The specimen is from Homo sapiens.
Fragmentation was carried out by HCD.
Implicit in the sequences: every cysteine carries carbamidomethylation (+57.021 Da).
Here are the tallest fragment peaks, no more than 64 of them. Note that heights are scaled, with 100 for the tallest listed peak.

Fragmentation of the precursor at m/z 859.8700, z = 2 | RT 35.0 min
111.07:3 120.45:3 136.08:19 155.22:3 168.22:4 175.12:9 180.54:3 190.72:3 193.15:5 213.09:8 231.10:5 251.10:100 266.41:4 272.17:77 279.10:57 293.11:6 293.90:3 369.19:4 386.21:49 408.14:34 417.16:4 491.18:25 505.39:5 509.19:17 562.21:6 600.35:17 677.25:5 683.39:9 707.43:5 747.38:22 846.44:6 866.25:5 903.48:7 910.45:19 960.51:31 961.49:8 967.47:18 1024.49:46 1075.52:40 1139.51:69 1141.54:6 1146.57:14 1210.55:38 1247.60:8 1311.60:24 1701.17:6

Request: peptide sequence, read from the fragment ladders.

The precursor, m/z 859.8700 with charge state 2+, has neutral mass 1717.725 Da.

From the C-terminus, the y series, with water plus one proton (19.018) as its origin:
y1 175.12: +156.10 = R
y2 272.17: +97.05 = P
y3 386.21: +114.04 = N
y5 600.35: +214.14 = a gap, perhaps L/I + T
y6 747.38: +147.03 = M(+15.99)
y7 910.45: +163.07 = Y
y8 967.47: +57.02 = G
y9 1024.49: +57.02 = G
y10 1139.51: +115.02 = D
y11 1210.55: +71.04 = A
y12 1311.60: +101.05 = T
Whole peptide (MH+) minus the last y ion: 407.13 = an unassigned stretch

Starting from a proton (1.007), the b series reads from the N-terminus:
b2 279.10: +278.09 = a gap, perhaps D + Y, or F + M, or M + M(+15.99)
b3 408.14: +129.04 = E
b4 509.19: +101.05 = T

Sequence with mass gaps: [278.09 Da]ETADGGYM[Oxidation][214.14 Da]NPR.

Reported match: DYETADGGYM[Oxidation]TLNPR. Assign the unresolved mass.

The gap of 278.09 is DY, calculated 278.090.
The gap of 214.14 is TL, calculated 214.132.
Peptide mass: 1717.725 Da (calculated).

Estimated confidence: firm
Annotated peaks: 175.12: y1 | 272.17: y2 | 386.21: y3 | 600.35: y5 | 747.38: y6 | 910.45: y7 | 967.47: y8 | 1024.49: y9 | 1139.51: y10 | 1210.55: y11 | 1311.60: y12 | 279.10: b2 | 408.14: b3 | 509.19: b4 | 369.19: y3-NH3 | 683.39: y6-CH4SO | 846.44: y7-CH4SO | 1075.52: y10-CH4SO | 1247.60: y12-CH4SO | 491.18: b4-H2O | 562.21: b5-H2O | 251.10: a2 | 213.09: int ET-H2O | 231.10: int ET | 293.11: int YE | 136.08: imm(Y)